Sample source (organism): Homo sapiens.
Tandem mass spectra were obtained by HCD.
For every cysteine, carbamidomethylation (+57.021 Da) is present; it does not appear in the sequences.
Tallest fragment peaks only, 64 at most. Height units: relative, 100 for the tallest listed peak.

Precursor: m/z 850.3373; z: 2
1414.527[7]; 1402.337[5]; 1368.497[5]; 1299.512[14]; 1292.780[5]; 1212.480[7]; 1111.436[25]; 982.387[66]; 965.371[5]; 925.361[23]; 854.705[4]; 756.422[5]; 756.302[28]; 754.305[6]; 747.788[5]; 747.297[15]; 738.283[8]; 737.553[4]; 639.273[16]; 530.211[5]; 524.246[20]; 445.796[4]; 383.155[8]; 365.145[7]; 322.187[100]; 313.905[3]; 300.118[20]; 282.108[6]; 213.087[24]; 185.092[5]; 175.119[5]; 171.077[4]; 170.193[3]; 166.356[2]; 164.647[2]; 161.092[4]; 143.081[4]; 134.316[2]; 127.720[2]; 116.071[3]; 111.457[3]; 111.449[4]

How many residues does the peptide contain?
The peptide is 16 residues long.

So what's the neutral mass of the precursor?
A neutral mass of 1698.660 Da follows from (m/z − 1.00728) × 2.

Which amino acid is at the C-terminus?
Arginine, R.

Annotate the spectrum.
161.092: a2, 171.077: b2-H2O, 175.119: y1, 185.092: int PD-CO, 213.087: int PD, 282.108: int PDS-H2O, 300.118: int PDS, 322.187: y2, 383.155: b4-H2O, 524.246: y4, 530.211: int PDSTE, 639.273: y5, 747.297: y14-H2O²⁺, 747.788: y14-NH3²⁺, 754.305: y6, 756.302: y14²⁺, 925.361: y8, 965.371: y9-NH3, 982.387: y9, 1111.436: y10, 1212.480: y11, 1299.512: y12, 1414.527: y13

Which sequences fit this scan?
STPDSTEGGNDDSDFR
Certainty: confident, 99%

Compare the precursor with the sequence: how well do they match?
The calculated m/z is 850.3375, so the error is -0.3 ppm.